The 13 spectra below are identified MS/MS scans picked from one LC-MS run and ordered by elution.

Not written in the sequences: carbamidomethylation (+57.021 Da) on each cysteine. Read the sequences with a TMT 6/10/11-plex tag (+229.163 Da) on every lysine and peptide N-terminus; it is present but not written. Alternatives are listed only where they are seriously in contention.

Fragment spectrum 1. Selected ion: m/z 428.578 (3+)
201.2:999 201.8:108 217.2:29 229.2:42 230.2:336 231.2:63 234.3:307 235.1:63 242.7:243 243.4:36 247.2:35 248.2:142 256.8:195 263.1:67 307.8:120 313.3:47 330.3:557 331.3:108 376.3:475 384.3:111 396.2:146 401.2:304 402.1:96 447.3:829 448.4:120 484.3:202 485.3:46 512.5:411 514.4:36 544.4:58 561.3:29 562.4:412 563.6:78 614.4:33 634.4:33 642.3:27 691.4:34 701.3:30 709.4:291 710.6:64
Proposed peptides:
1) ATCFQAK, probability 99%
Explained intensity: 35% | Organism: Mus musculus
Marked peaks:
201.2 999 n/a
201.8 108 b2++
217.2 29 n/a
229.2 42 n/a
230.2 336 n/a
231.2 63 n/a
234.3 307 n/a
235.1 63 n/a
242.7 243 n/a
243.4 36 n/a
247.2 35 n/a
248.2 142 n/a
256.8 195 n/a
263.1 67 n/a
307.8 120 n/a
313.3 47 n/a
330.3 557 n/a
331.3 108 n/a
376.3 475 y1
384.3 111 b2-H2O
396.2 146 n/a
401.2 304 n/a
402.1 96 n/a
447.3 829 y2
448.4 120 y2 13C
484.3 202 n/a
485.3 46 n/a
512.5 411 n/a
514.4 36 n/a
544.4 58 b3-H2O
561.3 29 n/a
562.4 412 b3
563.6 78 b3 13C
614.4 33 n/a
634.4 33 n/a
642.3 27 n/a
691.4 34 b4-H2O
701.3 30 n/a
709.4 291 b4
710.6 64 b4 13C

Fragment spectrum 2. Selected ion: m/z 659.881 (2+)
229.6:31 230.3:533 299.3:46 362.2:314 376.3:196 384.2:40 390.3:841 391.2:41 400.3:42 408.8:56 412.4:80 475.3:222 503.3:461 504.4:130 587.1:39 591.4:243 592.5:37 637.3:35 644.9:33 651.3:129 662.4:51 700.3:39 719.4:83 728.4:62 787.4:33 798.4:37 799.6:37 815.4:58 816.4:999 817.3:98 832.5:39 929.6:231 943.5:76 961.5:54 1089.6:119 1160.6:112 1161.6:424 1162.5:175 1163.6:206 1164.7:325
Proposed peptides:
1) CLPQSQK, probability 99%
Explained intensity: 62% | Organism: Mus musculus
Marked peaks:
229.6 31 n/a
230.3 533 n/a
299.3 46 n/a
362.2 314 a1
376.3 196 y1
384.2 40 n/a
390.3 841 b1
391.2 41 b1 13C
400.3 42 n/a
408.8 56 y5++
412.4 80 n/a
475.3 222 a2
503.3 461 b2
504.4 130 y2
587.1 39 n/a
591.4 243 y3
592.5 37 y3 13C
637.3 35 n/a
644.9 33 n/a
651.3 129 n/a
662.4 51 n/a
700.3 39 a4
719.4 83 y4
728.4 62 b4
787.4 33 a5
798.4 37 n/a
799.6 37 n/a
815.4 58 b5
816.4 999 y5
817.3 98 y5 13C
832.5 39 n/a
929.6 231 y6
943.5 76 b6
961.5 54 n/a
1089.6 119 n/a
1160.6 112 n/a
1161.6 424 n/a
1162.5 175 n/a
1163.6 206 n/a
1164.7 325 n/a

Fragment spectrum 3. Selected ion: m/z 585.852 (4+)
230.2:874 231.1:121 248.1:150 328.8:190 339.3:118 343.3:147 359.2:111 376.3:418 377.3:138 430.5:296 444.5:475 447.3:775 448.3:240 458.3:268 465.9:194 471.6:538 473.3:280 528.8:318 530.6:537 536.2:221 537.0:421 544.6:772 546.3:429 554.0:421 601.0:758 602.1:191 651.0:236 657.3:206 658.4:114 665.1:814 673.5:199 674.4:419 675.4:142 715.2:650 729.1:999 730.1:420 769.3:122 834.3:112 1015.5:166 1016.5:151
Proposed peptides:
1) LQGGKEEQQPLQVAK, probability 99%
Explained intensity: 41% | Organism: Mus musculus
Marked peaks:
230.2 874 n/a
231.1 121 n/a
248.1 150 n/a
328.8 190 n/a
339.3 118 n/a
343.3 147 b1
359.2 111 y1-NH3
376.3 418 y1
377.3 138 y1 13C
430.5 296 n/a
444.5 475 n/a
447.3 775 y2
448.3 240 y2 13C
458.3 268 n/a
465.9 194 n/a
471.6 538 n/a
473.3 280 n/a
528.8 318 n/a
530.6 537 n/a
536.2 221 n/a
537.0 421 n/a
544.6 772 n/a
546.3 429 y3
554.0 421 n/a
601.0 758 b7++
602.1 191 n/a
651.0 236 n/a
657.3 206 y4-NH3
658.4 114 y4-NH3 13C
665.1 814 b8++
673.5 199 n/a
674.4 419 y4
675.4 142 y4 13C
715.2 650 n/a
729.1 999 b9++
730.1 420 n/a
769.3 122 n/a
834.3 112 b11++
1015.5 166 n/a
1016.5 151 n/a

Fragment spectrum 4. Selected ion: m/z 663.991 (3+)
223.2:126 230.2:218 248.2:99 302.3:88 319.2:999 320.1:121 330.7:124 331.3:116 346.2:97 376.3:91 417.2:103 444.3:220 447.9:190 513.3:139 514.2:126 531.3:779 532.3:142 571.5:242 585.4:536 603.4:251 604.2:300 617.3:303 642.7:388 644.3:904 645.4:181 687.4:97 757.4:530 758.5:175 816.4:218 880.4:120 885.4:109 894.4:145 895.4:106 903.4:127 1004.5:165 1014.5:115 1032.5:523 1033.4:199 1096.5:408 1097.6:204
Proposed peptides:
1) TLCM(+15.99)ESEHILPDGSR, probability 99%
Explained intensity: 61% | Organism: Mus musculus
Marked peaks:
223.2 126 n/a
230.2 218 n/a
248.2 99 n/a
302.3 88 n/a
319.2 999 y3
320.1 121 n/a
330.7 124 n/a
331.3 116 b1
346.2 97 n/a
376.3 91 b4++
417.2 103 y4-NH3
444.3 220 b2
447.9 190 y8++
513.3 139 y5-H2O
514.2 126 n/a
531.3 779 y5
532.3 142 y5 13C
571.5 242 n/a
585.4 536 n/a
603.4 251 n/a
604.2 300 b3
617.3 303 b8++
642.7 388 n/a
644.3 904 y6
645.4 181 y6 13C
687.4 97 n/a
757.4 530 y7
758.5 175 y7 13C
816.4 218 n/a
880.4 120 b5
885.4 109 n/a
894.4 145 y8
895.4 106 y8 13C
903.4 127 n/a
1004.5 165 n/a
1014.5 115 n/a
1032.5 523 n/a
1033.4 199 n/a
1096.5 408 b7
1097.6 204 b7 13C

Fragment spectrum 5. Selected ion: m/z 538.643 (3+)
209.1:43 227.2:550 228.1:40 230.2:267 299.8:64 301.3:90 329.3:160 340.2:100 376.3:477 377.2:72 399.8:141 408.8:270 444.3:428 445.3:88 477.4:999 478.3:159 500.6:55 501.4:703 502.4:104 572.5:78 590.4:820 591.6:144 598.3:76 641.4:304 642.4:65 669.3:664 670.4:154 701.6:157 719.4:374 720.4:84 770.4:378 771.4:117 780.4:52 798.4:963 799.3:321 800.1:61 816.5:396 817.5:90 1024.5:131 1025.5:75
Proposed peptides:
1) VDGPAEPELTK, probability 99%
Explained intensity: 79% | Organism: Mus musculus
Marked peaks:
209.1 43 n/a
227.2 550 n/a
228.1 40 n/a
230.2 267 n/a
299.8 64 b4++
301.3 90 a1
329.3 160 b1
340.2 100 n/a
376.3 477 y1
377.2 72 y1 13C
399.8 141 b6++ or y5-H2O++
408.8 270 y5++
444.3 428 b2
445.3 88 b2 13C
477.4 999 y2
478.3 159 y2 13C
500.6 55 n/a
501.4 703 b3
502.4 104 b3 13C
572.5 78 y3-H2O
590.4 820 y3
591.6 144 y3 13C
598.3 76 b4
641.4 304 n/a
642.4 65 n/a
669.3 664 b5
670.4 154 b5 13C
701.6 157 n/a
719.4 374 y4
720.4 84 y4 13C
770.4 378 n/a
771.4 117 n/a
780.4 52 b6-H2O
798.4 963 b6
799.3 321 b6 13C
800.1 61 n/a
816.5 396 y5
817.5 90 y5 13C
1024.5 131 b8
1025.5 75 b8 13C

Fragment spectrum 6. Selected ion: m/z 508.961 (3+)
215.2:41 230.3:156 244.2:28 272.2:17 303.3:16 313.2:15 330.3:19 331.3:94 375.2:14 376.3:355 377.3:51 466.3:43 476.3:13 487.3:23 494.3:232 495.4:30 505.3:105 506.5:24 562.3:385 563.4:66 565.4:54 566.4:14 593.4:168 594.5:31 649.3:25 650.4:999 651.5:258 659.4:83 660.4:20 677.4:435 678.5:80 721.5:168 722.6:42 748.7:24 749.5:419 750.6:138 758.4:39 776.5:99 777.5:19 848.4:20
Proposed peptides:
1) TYVGVVDGEK, probability 99%
Explained intensity: 91% | Organism: Mus musculus
Marked peaks:
215.2 41 n/a
230.3 156 n/a
244.2 28 n/a
272.2 17 n/a
303.3 16 n/a
313.2 15 n/a
330.3 19 n/a
331.3 94 b1
375.2 14 n/a
376.3 355 y1
377.3 51 y1 13C
466.3 43 a2
476.3 13 n/a
487.3 23 y2-H2O
494.3 232 b2
495.4 30 b2 13C
505.3 105 y2
506.5 24 y2 13C
562.3 385 y3
563.4 66 y3 13C
565.4 54 a3
566.4 14 n/a
593.4 168 b3
594.5 31 b3 13C
649.3 25 n/a
650.4 999 b4
651.5 258 b4 13C
659.4 83 y4-H2O
660.4 20 n/a
677.4 435 y4
678.5 80 y4 13C
721.5 168 a5
722.6 42 n/a
748.7 24 n/a
749.5 419 b5
750.6 138 b5 13C
758.4 39 y5-H2O
776.5 99 y5
777.5 19 y5 13C
848.4 20 b6

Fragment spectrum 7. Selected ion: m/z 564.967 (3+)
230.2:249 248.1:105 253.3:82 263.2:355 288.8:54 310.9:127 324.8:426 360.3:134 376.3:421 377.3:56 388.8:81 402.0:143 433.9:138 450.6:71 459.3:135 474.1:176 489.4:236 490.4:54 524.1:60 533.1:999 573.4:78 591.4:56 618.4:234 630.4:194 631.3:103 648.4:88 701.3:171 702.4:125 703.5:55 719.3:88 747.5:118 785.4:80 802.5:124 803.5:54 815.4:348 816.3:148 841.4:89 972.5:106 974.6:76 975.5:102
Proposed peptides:
1) EDVGANMEEIK, probability 99%
Explained intensity: 38% | Organism: Mus musculus
Marked peaks:
230.2 249 n/a
248.1 105 n/a
253.3 82 n/a
263.2 355 n/a
288.8 54 n/a
310.9 127 n/a
324.8 426 n/a
360.3 134 n/a
376.3 421 y1
377.3 56 y1 13C
388.8 81 n/a
402.0 143 n/a
433.9 138 n/a
450.6 71 n/a
459.3 135 n/a
474.1 176 b2 or b7++
489.4 236 y2
490.4 54 y2 13C
524.1 60 n/a
533.1 999 n/a
573.4 78 b3
591.4 56 n/a
618.4 234 y3
630.4 194 b4
631.3 103 b4 13C
648.4 88 n/a
701.3 171 b5
702.4 125 n/a
703.5 55 n/a
719.3 88 n/a
747.5 118 y4
785.4 80 n/a
802.5 124 n/a
803.5 54 n/a
815.4 348 b6
816.3 148 b6 13C
841.4 89 n/a
972.5 106 n/a
974.6 76 y6-H2O
975.5 102 y6-NH3

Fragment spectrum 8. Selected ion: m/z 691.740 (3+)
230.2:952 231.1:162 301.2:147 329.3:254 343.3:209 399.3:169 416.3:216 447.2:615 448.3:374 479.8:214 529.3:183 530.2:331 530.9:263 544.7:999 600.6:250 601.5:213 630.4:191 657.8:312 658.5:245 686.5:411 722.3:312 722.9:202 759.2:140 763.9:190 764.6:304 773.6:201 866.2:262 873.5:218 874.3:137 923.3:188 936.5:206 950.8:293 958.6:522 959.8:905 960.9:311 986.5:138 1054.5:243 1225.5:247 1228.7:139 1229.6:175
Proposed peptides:
1) LKGSNELNETLLQR, probability 99%
Explained intensity: 37% | Organism: Mus musculus
Marked peaks:
230.2 952 n/a
231.1 162 n/a
301.2 147 n/a
329.3 254 n/a
343.3 209 b1
399.3 169 y3-NH3
416.3 216 y3
447.2 615 n/a
448.3 374 n/a
479.8 214 b5++
529.3 183 y4
530.2 331 n/a
530.9 263 n/a
544.7 999 b6++
600.6 250 n/a
601.5 213 n/a
630.4 191 y5
657.8 312 b8++
658.5 245 n/a
686.5 411 n/a
722.3 312 b9++
722.9 202 n/a
759.2 140 n/a
763.9 190 b10-H2O++
764.6 304 n/a
773.6 201 n/a
866.2 262 y13++
873.5 218 y7
874.3 137 y7 13C
923.3 188 n/a
936.5 206 n/a
950.8 293 n/a
958.6 522 b5
959.8 905 n/a
960.9 311 n/a
986.5 138 y8
1054.5 243 n/a
1225.5 247 n/a
1228.7 139 n/a
1229.6 175 y10

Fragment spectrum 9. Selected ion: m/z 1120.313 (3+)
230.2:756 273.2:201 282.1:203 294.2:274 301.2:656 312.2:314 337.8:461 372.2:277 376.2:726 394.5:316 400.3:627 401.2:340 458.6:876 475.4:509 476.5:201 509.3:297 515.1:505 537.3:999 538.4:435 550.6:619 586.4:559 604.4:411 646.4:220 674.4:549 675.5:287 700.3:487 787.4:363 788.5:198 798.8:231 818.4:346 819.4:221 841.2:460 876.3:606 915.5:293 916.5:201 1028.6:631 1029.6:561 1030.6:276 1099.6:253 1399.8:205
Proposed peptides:
1) AVHHLQLAALDSHGAIVDGPVPITIEVK, probability 99%
Explained intensity: 72% | Organism: Mus musculus
Marked peaks:
230.2 756 n/a
273.2 201 a1
282.1 203 n/a
294.2 274 n/a
301.2 656 b1
312.2 314 n/a
337.8 461 b4++
372.2 277 a2
376.2 726 y1
394.5 316 b5++
400.3 627 b2
401.2 340 n/a
458.6 876 b6++
475.4 509 y2
476.5 201 y2 13C
509.3 297 a3
515.1 505 b7++ or y7++
537.3 999 b3
538.4 435 b3 13C
550.6 619 b8++
586.4 559 n/a
604.4 411 y3
646.4 220 a4
674.4 549 b4
675.5 287 b4 13C
700.3 487 n/a
787.4 363 b5
788.5 198 b5 13C
798.8 231 n/a
818.4 346 y5
819.4 221 y5 13C
841.2 460 n/a
876.3 606 b15++
915.5 293 b6
916.5 201 b6 13C
1028.6 631 y7 or b7
1029.6 561 n/a
1030.6 276 n/a
1099.6 253 b8
1399.8 205 n/a

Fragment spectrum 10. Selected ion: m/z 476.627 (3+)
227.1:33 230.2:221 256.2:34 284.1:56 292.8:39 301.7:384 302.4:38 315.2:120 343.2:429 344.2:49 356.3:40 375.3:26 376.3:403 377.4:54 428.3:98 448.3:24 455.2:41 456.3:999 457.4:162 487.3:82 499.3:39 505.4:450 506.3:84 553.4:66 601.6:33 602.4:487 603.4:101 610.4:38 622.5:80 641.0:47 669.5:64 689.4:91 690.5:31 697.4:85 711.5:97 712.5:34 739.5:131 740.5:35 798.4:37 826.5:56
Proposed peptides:
1) LLPWSPEK, probability 99%
Explained intensity: 79% | Organism: Mus musculus
Marked peaks:
227.1 33 n/a
230.2 221 n/a
256.2 34 n/a
284.1 56 n/a
292.8 39 n/a
301.7 384 y3++
302.4 38 n/a
315.2 120 a1
343.2 429 b1
344.2 49 n/a
356.3 40 n/a
375.3 26 n/a
376.3 403 y1
377.4 54 y1 13C
428.3 98 a2
448.3 24 n/a
455.2 41 n/a
456.3 999 b2
457.4 162 b2 13C
487.3 82 n/a
499.3 39 n/a
505.4 450 y2
506.3 84 y2 13C
553.4 66 b3
601.6 33 n/a
602.4 487 y3
603.4 101 y3 13C
610.4 38 n/a
622.5 80 n/a
641.0 47 n/a
669.5 64 n/a
689.4 91 y4
690.5 31 y4 13C
697.4 85 n/a
711.5 97 a4
712.5 34 n/a
739.5 131 b4
740.5 35 b4 13C
798.4 37 n/a
826.5 56 b5

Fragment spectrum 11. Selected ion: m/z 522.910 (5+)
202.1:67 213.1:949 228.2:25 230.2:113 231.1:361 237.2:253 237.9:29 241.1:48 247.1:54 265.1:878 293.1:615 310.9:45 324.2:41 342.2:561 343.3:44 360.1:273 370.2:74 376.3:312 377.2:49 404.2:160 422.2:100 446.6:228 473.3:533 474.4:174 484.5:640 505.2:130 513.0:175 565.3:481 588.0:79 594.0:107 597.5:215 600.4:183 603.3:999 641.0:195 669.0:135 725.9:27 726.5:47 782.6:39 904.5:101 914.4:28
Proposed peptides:
1) VIDKDGIHNLENIAFPK, probability 99%
Explained intensity: 46% | Organism: Mus musculus
Marked peaks:
202.1 67 n/a
213.1 949 n/a
228.2 25 n/a
230.2 113 n/a
231.1 361 n/a
237.2 253 y2++
237.9 29 n/a
241.1 48 n/a
247.1 54 n/a
265.1 878 n/a
293.1 615 n/a
310.9 45 y3++
324.2 41 n/a
342.2 561 n/a
343.3 44 n/a
360.1 273 n/a
370.2 74 n/a
376.3 312 y1
377.2 49 y1 13C
404.2 160 n/a
422.2 100 n/a
446.6 228 b8+++
473.3 533 y2
474.4 174 y2 13C
484.5 640 b9+++
505.2 130 n/a
513.0 175 n/a
565.3 481 b11+++
588.0 79 n/a
594.0 107 n/a
597.5 215 n/a
600.4 183 b7++
603.3 999 b12+++
641.0 195 b13+++
669.0 135 b8++
725.9 27 b9++
726.5 47 n/a
782.6 39 n/a
904.5 101 b12++
914.4 28 n/a

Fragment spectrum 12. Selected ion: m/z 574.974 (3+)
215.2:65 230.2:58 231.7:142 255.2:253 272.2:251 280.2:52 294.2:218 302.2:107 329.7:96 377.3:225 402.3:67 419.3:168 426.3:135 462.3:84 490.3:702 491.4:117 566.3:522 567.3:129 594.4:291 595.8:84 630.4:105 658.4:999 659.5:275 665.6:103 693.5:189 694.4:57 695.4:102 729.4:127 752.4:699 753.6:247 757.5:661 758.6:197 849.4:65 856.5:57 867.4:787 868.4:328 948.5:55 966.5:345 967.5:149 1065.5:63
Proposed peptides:
1) M(+15.99)IPAVVDGEFFPR, probability 99%
Explained intensity: 84%
Marked peaks:
215.2 65 n/a
230.2 58 n/a
231.7 142 n/a
255.2 253 y2-NH3
272.2 251 y2
280.2 52 n/a
294.2 218 b3++
302.2 107 n/a
329.7 96 b4++
377.3 225 n/a
402.3 67 y3-NH3
419.3 168 y3
426.3 135 n/a
462.3 84 a2
490.3 702 b2
491.4 117 b2 13C
566.3 522 y4
567.3 129 y4 13C
594.4 291 n/a
595.8 84 n/a
630.4 105 a4
658.4 999 b4
659.5 275 b4 13C
665.6 103 n/a
693.5 189 n/a
694.4 57 n/a
695.4 102 y5
729.4 127 a5
752.4 699 y6
753.6 247 y6 13C
757.5 661 b5
758.6 197 b5 13C
849.4 65 y7-H2O
856.5 57 b6
867.4 787 y7
868.4 328 y7 13C
948.5 55 y8-H2O
966.5 345 y8
967.5 149 y8 13C
1065.5 63 y9

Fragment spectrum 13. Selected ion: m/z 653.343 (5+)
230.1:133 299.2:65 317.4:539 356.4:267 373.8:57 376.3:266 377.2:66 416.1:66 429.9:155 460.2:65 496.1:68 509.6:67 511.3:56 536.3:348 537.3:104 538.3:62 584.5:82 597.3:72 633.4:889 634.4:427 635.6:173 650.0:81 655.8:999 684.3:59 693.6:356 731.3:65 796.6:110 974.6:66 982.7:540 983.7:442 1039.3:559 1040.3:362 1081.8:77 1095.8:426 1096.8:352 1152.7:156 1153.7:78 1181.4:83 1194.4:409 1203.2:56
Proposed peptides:
1) TEHNFCSEETVREDILLTLLPCK, probability 99%
Explained intensity: 64% | Organism: Mus musculus
Marked peaks:
230.1 133 n/a
299.2 65 b3++
317.4 539 y3++
356.4 267 b4++
373.8 57 y4++
376.3 266 y1
377.2 66 y1 13C
416.1 66 n/a
429.9 155 b5++
460.2 65 b2
496.1 68 n/a
509.6 67 b6++
511.3 56 n/a
536.3 348 y2
537.3 104 y2 13C
538.3 62 n/a
584.5 82 n/a
597.3 72 b3
633.4 889 y3
634.4 427 y3 13C
635.6 173 n/a
650.0 81 precursor-H2O^5
655.8 999 b14+++
684.3 59 n/a
693.6 356 n/a
731.3 65 n/a
796.6 110 n/a
974.6 66 n/a
982.7 540 b14++
983.7 442 n/a
1039.3 559 b15++
1040.3 362 n/a
1081.8 77 n/a
1095.8 426 b16++
1096.8 352 n/a
1152.7 156 n/a
1153.7 78 n/a
1181.4 83 n/a
1194.4 409 n/a
1203.2 56 n/a

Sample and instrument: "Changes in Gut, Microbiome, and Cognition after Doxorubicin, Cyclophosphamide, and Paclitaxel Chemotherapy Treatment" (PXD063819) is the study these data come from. This one is from Mus musculus. Mice were treated with chemotherapy (doxorubicin, cyclophosphamide and paclitaxel) to relate intestinal inflammation, gut microbiome changes and cognitive changes. Proteins were quantified in one TMT multiplex combining treated and control samples, split into basic-pH super-fractions. Protease used: trypsin. Measured on Orbitrap Eclipse. The fragment scans are low resolution (about ±0.5 m/z).